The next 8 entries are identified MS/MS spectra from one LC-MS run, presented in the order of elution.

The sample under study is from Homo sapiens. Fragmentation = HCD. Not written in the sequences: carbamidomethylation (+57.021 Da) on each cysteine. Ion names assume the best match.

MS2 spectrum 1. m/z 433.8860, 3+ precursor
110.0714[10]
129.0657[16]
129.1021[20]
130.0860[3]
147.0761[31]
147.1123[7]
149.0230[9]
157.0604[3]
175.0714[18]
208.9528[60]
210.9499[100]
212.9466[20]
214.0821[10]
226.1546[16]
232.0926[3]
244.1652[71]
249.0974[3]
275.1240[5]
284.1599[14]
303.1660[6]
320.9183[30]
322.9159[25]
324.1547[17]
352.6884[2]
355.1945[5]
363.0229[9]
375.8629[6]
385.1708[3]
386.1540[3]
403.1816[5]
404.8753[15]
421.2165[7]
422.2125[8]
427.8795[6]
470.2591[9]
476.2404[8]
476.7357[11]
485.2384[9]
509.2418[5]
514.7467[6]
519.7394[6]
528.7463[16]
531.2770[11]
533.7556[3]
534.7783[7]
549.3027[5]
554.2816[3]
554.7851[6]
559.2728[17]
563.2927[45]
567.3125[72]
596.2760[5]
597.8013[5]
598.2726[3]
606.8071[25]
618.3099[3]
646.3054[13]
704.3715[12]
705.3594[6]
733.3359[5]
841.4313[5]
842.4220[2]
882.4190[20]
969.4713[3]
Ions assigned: [(110.0714, "imm(H)"), (129.1021, "y1-H2O"), (130.0860, "y1-NH3"), (147.0761, "a2"), (147.1123, "y1"), (157.0604, "b2-H2O"), (175.0714, "b2"), (214.0821, "b3-H2O"), (226.1546, "y2-H2O"), (232.0926, "b3"), (244.1652, "y2"), (275.1240, "internal-HH"), (284.1599, "y5++"), (324.1547, "internal-PPE"), (352.6884, "y6++"), (355.1945, "y3-H2O"), (375.8629, "y10+++"), (403.1816, "internal-QHH"), (404.8753, "y11+++"), (421.2165, "y7++"), (422.2125, "internal-GVQH"), (427.8795, "parent-H2O+++"), (470.2591, "y4"), (476.2404, "y8-H2O++"), (476.7357, "y8-NH3++"), (519.7394, "b10-H2O++"), (528.7463, "b10++"), (534.7783, "y9++"), (549.3027, "y5-H2O"), (554.2816, "y10-H2O++"), (554.7851, "y10-NH3++"), (563.2927, "y10++"), (567.3125, "y5"), (596.2760, "b6"), (597.8013, "y11-H2O++"), (606.8071, "y11++"), (704.3715, "y6"), (733.3359, "b7"), (841.4313, "y7")]
First choice: SSGVQHHPPEPK, 99%

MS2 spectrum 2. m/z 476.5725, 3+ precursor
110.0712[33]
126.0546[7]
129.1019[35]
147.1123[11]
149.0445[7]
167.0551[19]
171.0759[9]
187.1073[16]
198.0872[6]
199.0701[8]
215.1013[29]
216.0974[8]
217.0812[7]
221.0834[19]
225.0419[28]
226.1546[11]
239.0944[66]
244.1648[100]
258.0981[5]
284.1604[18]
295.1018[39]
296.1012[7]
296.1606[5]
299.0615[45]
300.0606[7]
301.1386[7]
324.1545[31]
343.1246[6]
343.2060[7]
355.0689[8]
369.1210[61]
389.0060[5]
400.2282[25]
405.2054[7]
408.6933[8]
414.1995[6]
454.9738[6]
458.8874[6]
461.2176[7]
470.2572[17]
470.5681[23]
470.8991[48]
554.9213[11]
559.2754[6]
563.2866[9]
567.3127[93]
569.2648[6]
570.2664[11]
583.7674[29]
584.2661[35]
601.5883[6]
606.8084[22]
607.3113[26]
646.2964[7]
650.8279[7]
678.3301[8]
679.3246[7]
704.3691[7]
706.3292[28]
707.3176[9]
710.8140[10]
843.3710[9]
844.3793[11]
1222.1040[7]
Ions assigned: [(110.0712, "imm(H)"), (129.1019, "y1-H2O"), (147.1123, "y1"), (187.1073, "y3++"), (198.0872, "b2-H2O"), (199.0701, "b2-NH3"), (216.0974, "b2"), (226.1546, "y2-H2O"), (244.1648, "y2"), (284.1604, "y5++"), (324.1545, "internal-PPE"), (343.1246, "b4-NH3"), (470.2572, "y4"), (470.5681, "parent-H2O+++"), (470.8991, "parent-NH3+++"), (563.2866, "y10++"), (567.3127, "y5"), (569.2648, "b6-H2O"), (583.7674, "b11-H2O++"), (584.2661, "b11-NH3++"), (606.8084, "y11++"), (607.3113, "y11++ 13C"), (704.3691, "y6"), (706.3292, "b7-H2O")]
First choice: QSSGVQHHPPEPK, 99%

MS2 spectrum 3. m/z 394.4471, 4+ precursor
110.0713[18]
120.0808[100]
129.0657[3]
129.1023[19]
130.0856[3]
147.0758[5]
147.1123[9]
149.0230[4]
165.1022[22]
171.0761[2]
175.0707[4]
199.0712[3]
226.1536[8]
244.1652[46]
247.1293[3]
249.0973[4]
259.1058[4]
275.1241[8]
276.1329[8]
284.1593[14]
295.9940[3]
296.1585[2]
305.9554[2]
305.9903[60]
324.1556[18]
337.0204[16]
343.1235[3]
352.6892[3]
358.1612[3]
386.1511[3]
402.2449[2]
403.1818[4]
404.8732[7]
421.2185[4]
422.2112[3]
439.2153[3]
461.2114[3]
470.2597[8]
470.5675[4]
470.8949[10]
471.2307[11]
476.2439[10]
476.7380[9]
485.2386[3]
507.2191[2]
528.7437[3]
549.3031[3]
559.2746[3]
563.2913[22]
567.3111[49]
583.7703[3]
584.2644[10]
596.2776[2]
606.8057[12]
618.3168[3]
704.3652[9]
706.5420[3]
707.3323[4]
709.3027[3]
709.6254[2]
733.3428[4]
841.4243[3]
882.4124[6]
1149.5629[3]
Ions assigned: [(110.0713, "imm(H)"), (120.0808, "imm(F)"), (129.1023, "y1-H2O"), (130.0856, "y1-NH3"), (147.0758, "internal-SS-CO"), (147.1123, "y1"), (175.0707, "internal-SS"), (226.1536, "y2-H2O"), (244.1652, "y2"), (247.1293, "internal-HH-CO"), (259.1058, "b2-NH3"), (275.1241, "internal-HH"), (276.1329, "b2"), (284.1593, "y5++"), (324.1556, "internal-PPE"), (352.6892, "y6++"), (403.1818, "internal-QHH"), (404.8732, "y11+++"), (421.2185, "y7++"), (422.2112, "internal-GVQH"), (461.2114, "internal-HPPE"), (470.2597, "y4"), (476.2439, "y8-H2O++"), (476.7380, "y8-NH3++"), (507.2191, "b5"), (549.3031, "y5-H2O"), (563.2913, "y10++"), (567.3111, "y5"), (606.8057, "y11++"), (704.3652, "y6"), (841.4243, "y7")]
First choice: FQSSGVQHHPPEPK, 99%

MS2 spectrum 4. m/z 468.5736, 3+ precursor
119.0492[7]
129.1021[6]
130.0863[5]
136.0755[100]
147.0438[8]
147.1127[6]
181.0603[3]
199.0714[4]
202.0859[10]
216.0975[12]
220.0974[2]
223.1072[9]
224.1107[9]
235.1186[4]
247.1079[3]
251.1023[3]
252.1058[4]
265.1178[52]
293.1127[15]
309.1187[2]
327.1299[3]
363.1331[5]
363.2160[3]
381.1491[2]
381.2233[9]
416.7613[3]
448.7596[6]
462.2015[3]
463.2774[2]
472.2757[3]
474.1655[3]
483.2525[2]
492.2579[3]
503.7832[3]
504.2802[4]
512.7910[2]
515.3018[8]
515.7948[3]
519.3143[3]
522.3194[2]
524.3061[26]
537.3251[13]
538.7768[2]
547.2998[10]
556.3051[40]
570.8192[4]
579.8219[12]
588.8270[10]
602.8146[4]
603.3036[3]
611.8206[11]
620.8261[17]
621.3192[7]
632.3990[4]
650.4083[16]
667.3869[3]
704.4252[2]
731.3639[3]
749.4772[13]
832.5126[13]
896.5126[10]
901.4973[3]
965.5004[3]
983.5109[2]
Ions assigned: [(129.1021, "y1-H2O"), (130.0863, "y1-NH3"), (136.0755, "imm(Y)"), (147.1127, "y1"), (216.0975, "internal-SQ"), (235.1186, "internal-PH"), (265.1178, "a2"), (293.1127, "b2"), (363.1331, "internal-SQM(+15.99)"), (363.2160, "y3-H2O"), (381.2233, "y3"), (416.7613, "y7-CH4SO++"), (448.7596, "y7++"), (462.2015, "internal-SQM(+15.99)V"), (504.2802, "y8-NH3++"), (512.7910, "y8++"), (519.3143, "y4-H2O"), (524.3061, "y9-CH4SO++"), (537.3251, "y4"), (547.2998, "y9-H2O++"), (556.3051, "y9++"), (588.8270, "y10-CH4SO++"), (611.8206, "y10-H2O++"), (620.8261, "y10++"), (650.4083, "y5"), (749.4772, "y6"), (832.5126, "y7-CH4SO"), (896.5126, "y7")]
First choice: YESQM(+15.99)VIRPHK, 99%

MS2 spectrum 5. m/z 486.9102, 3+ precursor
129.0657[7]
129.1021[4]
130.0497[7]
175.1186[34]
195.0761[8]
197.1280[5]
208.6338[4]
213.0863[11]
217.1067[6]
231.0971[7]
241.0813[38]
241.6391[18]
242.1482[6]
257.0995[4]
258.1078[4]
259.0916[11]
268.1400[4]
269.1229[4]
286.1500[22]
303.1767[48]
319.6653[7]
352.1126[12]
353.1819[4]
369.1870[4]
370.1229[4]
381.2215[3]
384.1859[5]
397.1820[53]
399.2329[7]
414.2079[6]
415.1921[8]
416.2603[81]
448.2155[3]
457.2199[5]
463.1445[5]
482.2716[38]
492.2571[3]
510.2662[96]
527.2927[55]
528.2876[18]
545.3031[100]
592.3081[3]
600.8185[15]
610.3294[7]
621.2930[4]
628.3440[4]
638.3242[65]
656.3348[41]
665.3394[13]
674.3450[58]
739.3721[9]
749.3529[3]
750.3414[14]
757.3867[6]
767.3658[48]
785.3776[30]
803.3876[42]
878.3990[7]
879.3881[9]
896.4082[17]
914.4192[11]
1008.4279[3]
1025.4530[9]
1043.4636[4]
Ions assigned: [(175.1186, "y1"), (208.6338, "y3++"), (231.0971, "a2"), (241.0813, "b2-H2O"), (242.1482, "internal-IQ"), (258.1078, "internal-QE"), (259.0916, "b2"), (286.1500, "y2-NH3"), (303.1767, "y2"), (319.6653, "b5-H2O++"), (384.1859, "b6-H2O++"), (397.1820, "b3-H2O"), (399.2329, "y3-NH3"), (415.1921, "b3"), (416.2603, "y3"), (457.2199, "y7-H2O++"), (510.2662, "b4-H2O"), (527.2927, "y4-H2O"), (545.3031, "y4"), (592.3081, "y9-NH3++"), (600.8185, "y9++"), (628.3440, "a5"), (638.3242, "b5-H2O"), (656.3348, "b5"), (665.3394, "y10++"), (674.3450, "y5"), (757.3867, "a6"), (767.3658, "b6-H2O"), (785.3776, "b6"), (803.3876, "y6"), (896.4082, "b7-H2O"), (914.4192, "b7"), (1025.4530, "b8-H2O"), (1043.4636, "b8")]
First choice: EERIQEEELQR, 99%

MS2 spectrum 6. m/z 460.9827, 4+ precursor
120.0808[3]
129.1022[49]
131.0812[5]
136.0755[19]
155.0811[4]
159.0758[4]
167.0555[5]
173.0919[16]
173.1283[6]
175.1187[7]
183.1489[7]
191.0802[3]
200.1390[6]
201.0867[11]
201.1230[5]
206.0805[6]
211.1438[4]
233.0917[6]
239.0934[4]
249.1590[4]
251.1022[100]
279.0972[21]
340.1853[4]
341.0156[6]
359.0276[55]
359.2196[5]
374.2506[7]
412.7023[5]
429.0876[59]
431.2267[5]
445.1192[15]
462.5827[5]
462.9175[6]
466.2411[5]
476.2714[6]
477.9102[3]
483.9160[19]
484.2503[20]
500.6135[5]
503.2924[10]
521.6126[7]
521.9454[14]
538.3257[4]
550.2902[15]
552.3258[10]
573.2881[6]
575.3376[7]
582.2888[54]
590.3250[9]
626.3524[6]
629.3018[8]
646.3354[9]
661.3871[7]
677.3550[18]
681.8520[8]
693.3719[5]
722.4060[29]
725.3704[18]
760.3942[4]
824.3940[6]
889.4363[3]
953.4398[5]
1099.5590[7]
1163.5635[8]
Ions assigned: [(136.0755, "imm(Y)"), (173.0919, "y2-H2O"), (251.1022, "a2"), (279.0972, "b2"), (412.7023, "y8++"), (431.2267, "y12+++"), (483.9160, "y14+++"), (484.2503, "y14+++ 13C"), (521.6126, "y15+++"), (573.2881, "y11-H2O++"), (582.2888, "y11++"), (646.3354, "y12++"), (681.8520, "y13++"), (725.3704, "y14++"), (824.3940, "y8"), (953.4398, "y9"), (1163.5635, "y11")]
First choice: DYISAKPLEMSSEAKAT, 90%

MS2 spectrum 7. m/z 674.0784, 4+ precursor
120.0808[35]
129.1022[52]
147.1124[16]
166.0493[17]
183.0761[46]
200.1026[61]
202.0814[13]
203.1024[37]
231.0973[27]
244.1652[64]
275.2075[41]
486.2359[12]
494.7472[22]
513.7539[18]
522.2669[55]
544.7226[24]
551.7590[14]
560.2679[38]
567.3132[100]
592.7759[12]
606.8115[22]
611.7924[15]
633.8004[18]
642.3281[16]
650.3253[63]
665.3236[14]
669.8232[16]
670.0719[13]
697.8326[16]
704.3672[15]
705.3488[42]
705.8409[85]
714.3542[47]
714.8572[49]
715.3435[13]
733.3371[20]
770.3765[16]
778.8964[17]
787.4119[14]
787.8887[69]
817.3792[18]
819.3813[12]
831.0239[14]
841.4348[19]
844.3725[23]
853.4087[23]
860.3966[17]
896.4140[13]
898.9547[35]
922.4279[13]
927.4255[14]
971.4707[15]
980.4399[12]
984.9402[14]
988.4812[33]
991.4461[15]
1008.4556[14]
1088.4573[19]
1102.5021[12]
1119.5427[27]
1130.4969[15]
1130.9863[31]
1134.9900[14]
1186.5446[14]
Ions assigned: [(120.0808, "imm(F)"), (129.1022, "y1-H2O"), (147.1124, "y1"), (202.0814, "internal-SN"), (244.1652, "y2"), (486.2359, "b8-NH3++"), (494.7472, "b8++"), (551.7590, "b9-NH3++"), (560.2679, "b9++"), (567.3132, "y5"), (606.8115, "y11++"), (633.8004, "b10++"), (650.3253, "y12++"), (669.8232, "parent-NH3++++"), (670.0719, "parent-NH3++++ 13C"), (697.8326, "b11++"), (704.3672, "y6"), (705.3488, "y13-H2O++"), (705.8409, "y13-NH3++"), (714.3542, "y13++"), (714.8572, "y13++ 13C"), (787.4119, "b6"), (787.8887, "y14++"), (817.3792, "b21+++"), (841.4348, "y7"), (853.4087, "y15++"), (988.4812, "b8"), (1102.5021, "b9-NH3")]
First choice: KRLEEMSNMFQSSGVQHHPPEPK, 99%

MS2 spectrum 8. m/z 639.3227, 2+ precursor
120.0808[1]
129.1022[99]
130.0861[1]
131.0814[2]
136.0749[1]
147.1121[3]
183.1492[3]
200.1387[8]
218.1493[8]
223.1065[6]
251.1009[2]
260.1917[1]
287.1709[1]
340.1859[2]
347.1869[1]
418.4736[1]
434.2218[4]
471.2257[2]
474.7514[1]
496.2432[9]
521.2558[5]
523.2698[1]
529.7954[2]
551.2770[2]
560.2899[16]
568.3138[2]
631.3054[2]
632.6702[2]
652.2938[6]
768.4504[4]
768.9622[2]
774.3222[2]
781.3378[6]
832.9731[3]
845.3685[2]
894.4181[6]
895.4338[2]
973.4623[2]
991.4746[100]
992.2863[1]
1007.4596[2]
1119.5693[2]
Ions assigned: [(129.1022, "y1-H2O"), (130.0861, "y1-NH3"), (131.0814, "a2"), (147.1121, "y1"), (200.1387, "y2-H2O"), (218.1493, "y2"), (287.1709, "b3"), (340.1859, "internal-PLE"), (347.1869, "y3"), (434.2218, "y4"), (471.2257, "internal-PLEM"), (496.2432, "y9++"), (521.2558, "y5"), (551.2770, "y10-H2O++"), (560.2899, "y10++"), (652.2938, "y6"), (781.3378, "y7"), (894.4181, "y8"), (973.4623, "y9-H2O"), (991.4746, "y9"), (1119.5693, "y10")]
First choice: SAKPLEMSSEAK, 99%